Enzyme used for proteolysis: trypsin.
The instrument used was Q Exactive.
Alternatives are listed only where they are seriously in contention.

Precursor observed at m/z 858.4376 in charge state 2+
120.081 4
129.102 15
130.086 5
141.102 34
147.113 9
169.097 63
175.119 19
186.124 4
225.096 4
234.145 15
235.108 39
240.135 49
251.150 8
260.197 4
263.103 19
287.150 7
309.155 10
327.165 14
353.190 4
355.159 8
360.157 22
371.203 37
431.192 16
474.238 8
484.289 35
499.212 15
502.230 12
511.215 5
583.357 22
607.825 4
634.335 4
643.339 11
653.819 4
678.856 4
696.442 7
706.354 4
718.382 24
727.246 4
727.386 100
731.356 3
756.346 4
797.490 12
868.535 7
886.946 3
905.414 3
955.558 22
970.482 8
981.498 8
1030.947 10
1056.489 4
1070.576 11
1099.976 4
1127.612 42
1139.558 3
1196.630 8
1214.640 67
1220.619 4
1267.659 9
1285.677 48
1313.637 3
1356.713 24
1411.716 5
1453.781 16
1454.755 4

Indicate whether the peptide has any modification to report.
No, there is none to report.

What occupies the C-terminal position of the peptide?
Lysine, K.

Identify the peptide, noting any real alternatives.
DFPAASGDSATIVLHSK
Probability correct: 0.99

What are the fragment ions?
727.386: y15++
1214.640: y12
169.097: int. PA
240.135: int. PAA
1285.677: y13
1127.612: y11
235.108: a2
371.203: y3
484.289: y4
141.102: int. PA-CO
718.382: y15-H2O++
1356.713: y14
583.357: y5
360.157: b3
955.558: y9
263.103: b2
1453.781: y15
431.192: b4
234.145: y2
499.212: int. PAASGD
129.102: y1-H2O
327.165: int. PAAS
797.490: y7
502.230: b5
1070.576: y10
643.339: y13++
1267.659: y13-H2O
147.113: y1
474.238: a5
1196.630: y12-H2O
251.150: int. LH
868.535: y8
696.442: y6
130.086: y1-NH3
607.825: y12++
120.081: immonium F
225.096: int. HS
353.190: y3-H2O
634.335: y13-H2O++
678.856: y14++

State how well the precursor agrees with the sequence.
Calculated m/z: 858.4336; error: +4.7 ppm.

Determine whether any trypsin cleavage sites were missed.
There are none.

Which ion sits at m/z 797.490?
What appears at m/z 797.490 is y7, namely the last 7 residues (TIVLHSK), charge 1+.

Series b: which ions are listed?
b2, b3, b4 and b5.